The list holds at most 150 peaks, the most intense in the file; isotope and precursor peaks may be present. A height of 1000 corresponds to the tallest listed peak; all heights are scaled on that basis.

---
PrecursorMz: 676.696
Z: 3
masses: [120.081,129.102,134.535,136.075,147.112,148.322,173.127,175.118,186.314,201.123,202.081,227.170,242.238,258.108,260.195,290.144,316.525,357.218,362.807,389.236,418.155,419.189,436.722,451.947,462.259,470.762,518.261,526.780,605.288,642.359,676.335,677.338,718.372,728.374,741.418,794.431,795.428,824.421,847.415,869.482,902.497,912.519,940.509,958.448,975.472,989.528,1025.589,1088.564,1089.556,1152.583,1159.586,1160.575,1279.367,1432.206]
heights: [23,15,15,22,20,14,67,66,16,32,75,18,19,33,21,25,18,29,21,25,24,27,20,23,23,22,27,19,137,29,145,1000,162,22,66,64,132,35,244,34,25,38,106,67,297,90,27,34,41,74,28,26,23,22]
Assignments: 175.118 y1 +R | 290.144 y2 +D | 419.189 y3 +E | 518.261 y4 +V | 605.288 y5 +S | 718.372 y6 +I | 847.415 y7 +E | 975.472 y8 +Q | 1088.564 y9 +L | 1159.586 y10 +A | 642.359 b5 | 741.418 b6 +V | 869.482 b7 +Q | 940.509 b8 +A | 470.762 b8++ | 958.448 y8-NH3 | 462.259 b8-NH3++ | 912.519 a8 | 173.127 internal IS-CO | 201.123 internal IS | 258.108 internal QE
Suggested sequence: RKDELVQALQEISVEDR
Match confidence: very high, 99%
Also possible: -
Modifications: none
Chemical formula: C85H146N26O31
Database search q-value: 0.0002
Stretches of unproven order: R1-L5

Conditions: Species in the dataset: Spodoptera frugiperda and Trichoplusia ni. Conditions of this sample: strain: High Five; material: cells; extract: tryptic peptides, high pH reversed-phase prefractionated; method: MaxQuant Andromeda peak list, HCD FTMS. The digestion used trypsin. The software merged each recognised isotope cluster into one peak at charge 1.